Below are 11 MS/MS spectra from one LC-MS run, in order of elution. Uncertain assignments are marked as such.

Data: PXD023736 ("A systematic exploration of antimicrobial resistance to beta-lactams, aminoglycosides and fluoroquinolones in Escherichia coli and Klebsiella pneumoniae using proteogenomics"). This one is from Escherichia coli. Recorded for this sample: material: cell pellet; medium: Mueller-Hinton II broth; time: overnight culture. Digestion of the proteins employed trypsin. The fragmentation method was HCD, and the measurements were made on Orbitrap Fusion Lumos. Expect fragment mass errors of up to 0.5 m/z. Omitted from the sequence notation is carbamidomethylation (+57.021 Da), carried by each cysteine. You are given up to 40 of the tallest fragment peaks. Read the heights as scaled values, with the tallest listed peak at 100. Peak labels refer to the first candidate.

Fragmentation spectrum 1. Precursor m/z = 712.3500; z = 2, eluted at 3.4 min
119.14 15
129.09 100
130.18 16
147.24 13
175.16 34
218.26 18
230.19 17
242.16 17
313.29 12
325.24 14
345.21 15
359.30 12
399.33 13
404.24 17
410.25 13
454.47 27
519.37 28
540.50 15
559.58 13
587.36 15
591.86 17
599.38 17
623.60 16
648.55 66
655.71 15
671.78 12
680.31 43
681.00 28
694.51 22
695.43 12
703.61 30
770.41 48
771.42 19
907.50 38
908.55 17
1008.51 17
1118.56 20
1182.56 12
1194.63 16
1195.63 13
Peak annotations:
147.24,y1
218.26,y2
404.24,y4
519.37,y5
907.50,y8
454.47,y8 2+
1182.56,y11
591.86,y11 2+
242.16,b2
313.29,b3
129.09,y1-H2O
703.61,prec-H2O 2+
908.55,y8 isotope
Peptide matches: {"LKAM[Oxidation]GEMKN[Deamidated]GEAK": "80%", "LKAMGEM[Oxidation]KN[Deamidated]GEAK": "15%"}
Species: Escherichia coli

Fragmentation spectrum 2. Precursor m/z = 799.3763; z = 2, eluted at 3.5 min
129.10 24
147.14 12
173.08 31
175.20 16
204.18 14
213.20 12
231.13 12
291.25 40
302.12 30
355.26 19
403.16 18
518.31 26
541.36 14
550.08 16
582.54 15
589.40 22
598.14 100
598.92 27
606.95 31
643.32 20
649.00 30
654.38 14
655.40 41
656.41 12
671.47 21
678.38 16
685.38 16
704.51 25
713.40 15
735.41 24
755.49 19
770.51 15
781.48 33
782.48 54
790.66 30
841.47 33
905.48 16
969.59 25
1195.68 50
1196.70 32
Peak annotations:
147.14,y1
204.18,y2
291.25,y3
518.31,y6
655.40,y7
770.51,y8
841.47,y9
969.59,y10
550.08,y11 2+
1195.68,y12
649.00,y13 2+
713.40,y14 2+
173.08,b2
302.12,b3
403.16,b4
654.38,b13 2+
129.10,y1-H2O
704.51,y14-H2O 2+
598.14,b12 2+ or y12 2+
790.66,prec-H2O 2+
656.41,y7 isotope
1196.70,y12 isotope
Peptide matches: {"GDETPEKADHGGISGK": "99%"}
Chemical formula: C65H104N20O27
Share of listed intensity explained: 62%
Species: Escherichia coli

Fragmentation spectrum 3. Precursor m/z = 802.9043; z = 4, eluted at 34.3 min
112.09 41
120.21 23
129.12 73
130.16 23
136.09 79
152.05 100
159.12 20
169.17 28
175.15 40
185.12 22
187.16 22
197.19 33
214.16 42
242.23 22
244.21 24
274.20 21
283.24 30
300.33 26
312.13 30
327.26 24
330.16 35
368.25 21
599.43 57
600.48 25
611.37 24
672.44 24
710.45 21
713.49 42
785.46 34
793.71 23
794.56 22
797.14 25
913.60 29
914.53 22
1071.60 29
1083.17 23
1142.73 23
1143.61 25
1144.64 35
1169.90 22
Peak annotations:
175.15,y1
599.43,y5
300.33,y5 2+
713.49,y6
1142.73,y11
197.19,b2
611.37,b7-NH3
169.17,a2
327.26,a4
1071.60,y10 or b11
120.21,imm. F
136.09,imm. Y
600.48,y5 isotope
Peptide matches: {"VPTGATTQDAEVDDAKYGFVASGTLNPQKAR isolated at M+1": "60%"}

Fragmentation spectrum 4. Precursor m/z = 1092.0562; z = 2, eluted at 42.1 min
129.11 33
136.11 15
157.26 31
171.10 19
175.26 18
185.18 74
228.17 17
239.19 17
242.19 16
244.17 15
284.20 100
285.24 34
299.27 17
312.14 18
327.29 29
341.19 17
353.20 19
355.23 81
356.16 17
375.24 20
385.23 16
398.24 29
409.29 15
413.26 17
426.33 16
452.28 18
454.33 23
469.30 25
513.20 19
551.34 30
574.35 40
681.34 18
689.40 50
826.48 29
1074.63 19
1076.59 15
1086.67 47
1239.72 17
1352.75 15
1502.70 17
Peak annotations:
574.35,y5
689.40,y6
826.48,y7
1086.67,y9
1502.70,y13
185.18,b2
284.20,b3
355.23,b4
454.33,b5
681.34,b7
129.11,y1-H2O
551.34,b6-NH3
157.26,a2
327.29,a4
426.33,a5
136.11,imm. Y
356.16,b4 isotope
Peptide matches: {"ALVAVNLASEEPYHN[Deamidated]ALNEK": "85%"}
Chemical formula: C96H151N25O33
Share of listed intensity explained: 60%
Species: Escherichia coli

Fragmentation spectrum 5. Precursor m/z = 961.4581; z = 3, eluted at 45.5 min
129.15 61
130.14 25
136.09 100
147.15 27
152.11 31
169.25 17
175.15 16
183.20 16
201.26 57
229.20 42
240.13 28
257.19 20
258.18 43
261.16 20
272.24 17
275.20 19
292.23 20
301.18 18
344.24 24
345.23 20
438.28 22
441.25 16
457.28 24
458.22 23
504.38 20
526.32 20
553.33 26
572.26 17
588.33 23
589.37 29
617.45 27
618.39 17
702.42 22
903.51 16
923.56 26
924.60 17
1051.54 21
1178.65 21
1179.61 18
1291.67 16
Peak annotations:
147.15,y1
275.20,y2
438.28,y3
553.33,y4
923.56,y8
1051.54,y9
229.20,b2
903.51,b7
1178.65,b9
1291.67,b10
129.15,y1-H2O
257.19,y2-H2O
258.18,y2-NH3
201.26,a2
136.09,imm. Y
924.60,y8 isotope
1179.61,b9 isotope
Peptide matches: {"EVMEYHNFQLVNYYKAEAVDYQK isolated at M+1": "90%"}
Chemical formula: C132H189N31O40S
Share of listed intensity explained: 53%
Species: Escherichia coli

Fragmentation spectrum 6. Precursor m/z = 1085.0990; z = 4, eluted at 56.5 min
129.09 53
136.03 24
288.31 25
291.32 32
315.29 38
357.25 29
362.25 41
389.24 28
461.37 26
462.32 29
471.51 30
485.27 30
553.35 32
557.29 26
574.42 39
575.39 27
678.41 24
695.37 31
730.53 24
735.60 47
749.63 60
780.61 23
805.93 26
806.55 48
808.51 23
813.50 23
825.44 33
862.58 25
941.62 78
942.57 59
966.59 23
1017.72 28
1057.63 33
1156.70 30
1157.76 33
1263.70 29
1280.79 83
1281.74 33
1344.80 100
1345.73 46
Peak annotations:
291.32,y3
362.25,y4
461.37,y5
574.42,y6
730.53,y8
941.62,y10
471.51,y10 2+
1156.70,y12
557.29,b4
462.32,b7 2+
1263.70,b10
749.63,b12 2+
805.93,b13 2+
862.58,b14 2+
129.09,y1-H2O
942.57,y10 isotope
Peptide matches: {"LEKWQTHLINPHIILSKEPQGFVADATINTPNGVLVASGK isolated at M+1": "50%", "LEKWQTHLINPHIILSKEPQGFVADATINTPN[Deamidated]GVLVASGK": "30%", "LEKWQTHLINPHIILSKEPQGFVADATIN[Deamidated]TPNGVLVASGK": "5%"}
Species: Escherichia coli

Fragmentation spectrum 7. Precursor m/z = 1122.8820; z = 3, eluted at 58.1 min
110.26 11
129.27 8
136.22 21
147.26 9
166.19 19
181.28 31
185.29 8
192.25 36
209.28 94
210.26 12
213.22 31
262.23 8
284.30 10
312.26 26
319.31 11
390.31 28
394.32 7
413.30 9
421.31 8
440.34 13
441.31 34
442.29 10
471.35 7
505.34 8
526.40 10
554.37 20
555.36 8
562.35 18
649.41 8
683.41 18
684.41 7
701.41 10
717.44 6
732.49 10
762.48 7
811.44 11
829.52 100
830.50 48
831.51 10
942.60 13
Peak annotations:
147.26,y1
262.23,y2
319.31,y3
390.31,y4
505.34,y5
562.35,y6
732.49,y8
829.52,y9
942.60,y10
209.28,b2
421.31,b4
649.41,b6
762.48,b7
129.27,y1-H2O
811.44,y9-H2O
181.28,a2
110.26,imm. H
136.22,imm. Y
830.50,y9 isotope
Peptide matches: {"AHPDVELYTASIDQGLNEHGYIIPGLGDAGDK isolated at M+1": "85%"}
Chemical formula: C148H225N39O51
Share of listed intensity explained: 59%
Species: Escherichia coli

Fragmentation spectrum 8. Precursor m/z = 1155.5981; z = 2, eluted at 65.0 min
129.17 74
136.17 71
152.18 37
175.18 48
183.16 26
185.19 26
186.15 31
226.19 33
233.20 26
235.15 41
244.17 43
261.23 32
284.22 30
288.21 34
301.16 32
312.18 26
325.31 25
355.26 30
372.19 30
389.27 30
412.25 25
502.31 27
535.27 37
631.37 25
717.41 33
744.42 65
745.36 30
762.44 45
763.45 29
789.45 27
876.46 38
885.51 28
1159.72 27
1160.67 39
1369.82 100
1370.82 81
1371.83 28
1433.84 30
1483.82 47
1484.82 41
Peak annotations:
175.18,y1
288.21,y2
1433.84,y13
717.41,y13 2+
235.15,b2
535.27,b5
762.44,b7
876.46,b8
631.37,y11-H2O 2+
744.42,b7-H2O
745.36,b7-H2O isotope
763.45,b7 isotope
Peptide matches: {"YAGQDKVNPGSIILSAEM[Oxidation]MLR isolated at M+1": "45%", "YAGQDKVNPGSIILSAEMM[Oxidation]LR isolated at M+1": "35%"}

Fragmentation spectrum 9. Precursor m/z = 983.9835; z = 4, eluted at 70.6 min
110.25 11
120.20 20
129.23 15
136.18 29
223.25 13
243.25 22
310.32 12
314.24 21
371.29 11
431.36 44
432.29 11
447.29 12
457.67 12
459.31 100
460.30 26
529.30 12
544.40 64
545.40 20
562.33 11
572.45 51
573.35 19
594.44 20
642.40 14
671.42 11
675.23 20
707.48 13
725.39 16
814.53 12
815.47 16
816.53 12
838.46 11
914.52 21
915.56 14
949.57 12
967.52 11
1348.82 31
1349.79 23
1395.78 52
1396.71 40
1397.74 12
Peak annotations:
310.32,y2
594.44,y5
707.48,y6
949.57,y8
1349.79,y12
243.25,b2
314.24,b3
815.47,b9
914.52,b10
129.23,y1-H2O
120.20,imm. F
136.18,imm. Y
915.56,b10 isotope
Peptide matches: {"NQAAAMGGNVIYGISSPSQGM[Oxidation]LSSFVPTDSQ[Deamidated]IIGQVYK": "40%", "NQAAAMGGNVIYGISSPSQGM[Oxidation]LSSFVPTDSQIIGQVYK isolated at M+1": "10%"}

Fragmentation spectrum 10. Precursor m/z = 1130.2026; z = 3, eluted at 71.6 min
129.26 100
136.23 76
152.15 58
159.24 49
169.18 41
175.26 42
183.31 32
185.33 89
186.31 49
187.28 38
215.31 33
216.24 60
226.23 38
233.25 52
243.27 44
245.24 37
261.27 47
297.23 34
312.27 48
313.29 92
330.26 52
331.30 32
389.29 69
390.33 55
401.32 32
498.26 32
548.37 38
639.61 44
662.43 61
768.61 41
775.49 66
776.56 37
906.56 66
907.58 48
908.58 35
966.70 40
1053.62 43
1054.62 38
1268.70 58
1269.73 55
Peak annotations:
175.26,y1
152.15,y2 2+
390.33,y3
548.37,y5
662.43,y6
906.56,y8
1053.62,y9
1268.70,y11
215.31,b2
330.26,b3
639.61,b11 2+
312.27,b3-H2O
775.49,y7 or b7
907.58,y8 isotope
1269.73,y11 isotope
Peptide matches: {"LTDDDKSMIEEAAAISNQSVSQFMLNSASQR isolated at M+2": "85%"}
Chemical formula: C139H228N40O54S2
Share of listed intensity explained: 38%
Species: Escherichia coli

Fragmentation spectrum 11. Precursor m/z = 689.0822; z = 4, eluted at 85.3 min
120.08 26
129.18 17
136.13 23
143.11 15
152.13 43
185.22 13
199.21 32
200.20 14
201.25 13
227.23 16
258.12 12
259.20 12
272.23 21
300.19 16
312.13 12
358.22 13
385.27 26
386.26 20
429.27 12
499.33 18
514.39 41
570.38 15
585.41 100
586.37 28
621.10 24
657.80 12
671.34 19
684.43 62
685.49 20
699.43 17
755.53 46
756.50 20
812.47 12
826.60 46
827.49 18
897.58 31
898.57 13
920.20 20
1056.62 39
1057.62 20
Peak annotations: no ion series assigned
Peptide matches: no peptide assigned